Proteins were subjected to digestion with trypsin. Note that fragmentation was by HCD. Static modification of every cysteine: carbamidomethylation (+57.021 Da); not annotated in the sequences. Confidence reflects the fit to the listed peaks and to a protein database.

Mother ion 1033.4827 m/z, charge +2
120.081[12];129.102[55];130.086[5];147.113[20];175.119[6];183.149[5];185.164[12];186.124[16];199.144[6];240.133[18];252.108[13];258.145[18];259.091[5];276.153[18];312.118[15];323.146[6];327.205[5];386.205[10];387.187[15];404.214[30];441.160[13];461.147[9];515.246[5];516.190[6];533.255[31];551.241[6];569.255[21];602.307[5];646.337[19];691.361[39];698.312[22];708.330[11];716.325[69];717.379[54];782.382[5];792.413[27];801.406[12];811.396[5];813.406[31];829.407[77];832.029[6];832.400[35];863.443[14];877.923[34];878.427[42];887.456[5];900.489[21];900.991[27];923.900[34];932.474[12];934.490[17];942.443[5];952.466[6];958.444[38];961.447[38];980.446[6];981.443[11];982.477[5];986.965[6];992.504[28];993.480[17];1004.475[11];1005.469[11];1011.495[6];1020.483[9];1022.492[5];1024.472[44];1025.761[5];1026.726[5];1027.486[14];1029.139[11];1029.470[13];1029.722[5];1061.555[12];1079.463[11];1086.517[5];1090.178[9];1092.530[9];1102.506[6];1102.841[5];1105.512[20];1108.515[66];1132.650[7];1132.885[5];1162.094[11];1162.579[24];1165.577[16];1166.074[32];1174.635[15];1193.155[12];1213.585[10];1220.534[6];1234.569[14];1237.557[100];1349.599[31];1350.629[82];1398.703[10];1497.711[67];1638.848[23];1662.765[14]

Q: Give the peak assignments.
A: 147.113 y1 | 276.153 y2 | 404.214 y3 | 533.255 y4 | 646.337 y5 | 717.379 y6 | 832.400 y7 | 961.447 y8 | 1108.515 y9 | 1237.557 y10 | 1350.629 y11 | 1497.711 y12 | 813.406 y13++ | 877.923 y14++ | 942.443 y15++ | 312.118 b3 | 441.160 b4 | 569.255 b5 | 716.325 b6 | 829.407 b7 | 958.444 b8 | 1105.512 b9 | 1234.569 b10 | 1349.599 b11 | 1662.765 b14 | 129.102 y1-H2O | 130.086 y1-NH3 | 258.145 y2-H2O | 386.205 y3-H2O | 387.187 y3-NH3 | 515.246 y4-H2O | 1220.534 y10-NH3 | 551.241 b5-H2O | 698.312 b6-H2O | 811.396 b7-H2O | 1024.472 p-H2O++ | 259.091 int(EE) | 120.081 imm. F | 878.427 y14++ M+1

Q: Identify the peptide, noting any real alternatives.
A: (-17.03)-QAEEKFIEFEDALEQEK
Chance of being right: 0.99